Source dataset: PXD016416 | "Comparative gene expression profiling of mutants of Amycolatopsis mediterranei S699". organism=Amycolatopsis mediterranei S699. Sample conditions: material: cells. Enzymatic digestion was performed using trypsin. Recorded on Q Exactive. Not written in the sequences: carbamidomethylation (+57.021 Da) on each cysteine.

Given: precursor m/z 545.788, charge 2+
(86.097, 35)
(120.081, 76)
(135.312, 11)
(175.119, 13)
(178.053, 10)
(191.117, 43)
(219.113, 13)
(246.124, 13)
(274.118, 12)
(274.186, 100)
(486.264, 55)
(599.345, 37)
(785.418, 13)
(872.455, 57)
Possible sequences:
- FASWLPDVR	99%
Formula: C52H75N13O13; Theoretical neutral mass: 1089.5607 Da; Intensity explained: 96%; Cleavages seen: 6 of 8; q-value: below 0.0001; Neutral mass: 1089.561 Da; Residues whose order the peaks leave open: F1-A2, P6-D7
Peak labels: 175.119 y1 +R, 274.186 y2 +V, 486.264 y4 +PD, 599.345 y5 +L, 785.418 y6 +W, 872.455 y7 +S, 219.113 b2 +FA, 191.117 a2, 246.124 SW-CO internal, 274.118 SW internal, 86.097 immonium L/I, 120.081 immonium F